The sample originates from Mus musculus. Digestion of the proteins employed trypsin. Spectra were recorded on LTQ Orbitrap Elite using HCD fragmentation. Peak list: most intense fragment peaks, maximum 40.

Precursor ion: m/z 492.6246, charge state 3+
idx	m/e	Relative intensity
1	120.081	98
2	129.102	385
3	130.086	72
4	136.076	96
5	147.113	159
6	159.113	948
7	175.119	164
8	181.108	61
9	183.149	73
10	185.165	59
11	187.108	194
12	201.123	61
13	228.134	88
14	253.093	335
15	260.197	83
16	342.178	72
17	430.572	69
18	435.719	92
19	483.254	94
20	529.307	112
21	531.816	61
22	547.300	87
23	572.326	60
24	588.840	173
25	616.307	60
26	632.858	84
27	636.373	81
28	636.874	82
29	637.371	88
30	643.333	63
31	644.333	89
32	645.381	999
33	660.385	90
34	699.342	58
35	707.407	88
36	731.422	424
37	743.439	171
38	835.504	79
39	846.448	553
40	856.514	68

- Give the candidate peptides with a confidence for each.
  SVLNNLKGDKFIK
Est. probability: 99%
Other possibilities: nothing close

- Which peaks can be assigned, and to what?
  - immonium F, 120.081
- y1-H2O, 129.102
- y1-NH3, 130.086
- y1, 147.113
- a2, 159.113
- b2, 187.108
- internal LN, 228.134
- y2, 260.197
- internal LNN, 342.178
- y9++, 531.816
- y10++, 588.840
- y11-H2O++, 636.373
- y11-NH3++, 636.874
- y11-NH3++ 13C, 637.371
- y11++, 645.381
- y6, 707.407
- y7, 835.504

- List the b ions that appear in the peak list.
  b2.